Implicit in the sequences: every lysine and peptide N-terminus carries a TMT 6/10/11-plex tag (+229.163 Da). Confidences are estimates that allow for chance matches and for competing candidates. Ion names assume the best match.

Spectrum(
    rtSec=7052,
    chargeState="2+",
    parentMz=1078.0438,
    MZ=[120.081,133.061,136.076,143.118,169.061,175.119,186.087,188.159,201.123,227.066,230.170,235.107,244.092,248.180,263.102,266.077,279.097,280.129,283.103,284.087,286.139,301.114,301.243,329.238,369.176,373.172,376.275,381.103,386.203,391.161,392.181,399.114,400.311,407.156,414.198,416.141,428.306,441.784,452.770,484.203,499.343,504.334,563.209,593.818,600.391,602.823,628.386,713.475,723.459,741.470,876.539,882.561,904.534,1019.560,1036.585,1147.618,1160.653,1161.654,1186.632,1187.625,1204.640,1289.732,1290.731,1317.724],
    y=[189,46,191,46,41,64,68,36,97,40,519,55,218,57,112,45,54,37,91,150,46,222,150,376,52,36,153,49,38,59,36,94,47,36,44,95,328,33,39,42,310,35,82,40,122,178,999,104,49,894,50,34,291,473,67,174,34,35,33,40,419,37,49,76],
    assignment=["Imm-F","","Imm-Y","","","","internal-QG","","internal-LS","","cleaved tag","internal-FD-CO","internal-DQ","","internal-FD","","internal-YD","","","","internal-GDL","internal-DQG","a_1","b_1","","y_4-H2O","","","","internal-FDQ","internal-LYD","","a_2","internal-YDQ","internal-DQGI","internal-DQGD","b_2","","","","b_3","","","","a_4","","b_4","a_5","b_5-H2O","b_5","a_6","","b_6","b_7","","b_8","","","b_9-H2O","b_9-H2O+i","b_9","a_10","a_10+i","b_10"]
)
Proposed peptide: VVAELYDQGIFDQGDLSG
Est. probability: 0.99
Chemical formula: C93[13C]4H148N21[15N]O33
Theoretical neutral mass: 2154.0684 Da
Bond coverage: 10 of 17
Observed mass: 2154.073 Da

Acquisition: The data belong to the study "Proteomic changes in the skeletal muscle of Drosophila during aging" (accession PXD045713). Sample: Drosophila melanogaster. Experimental condition: run type: fraction series; strain: w1118; material: thorax (skeletal muscle), male; mixed conditions: age 1 week and 8 weeks; fraction: 14. The peptides come from proteins digested with trypsin. MS2 spectra: HCD, acquired on Orbitrap Fusion.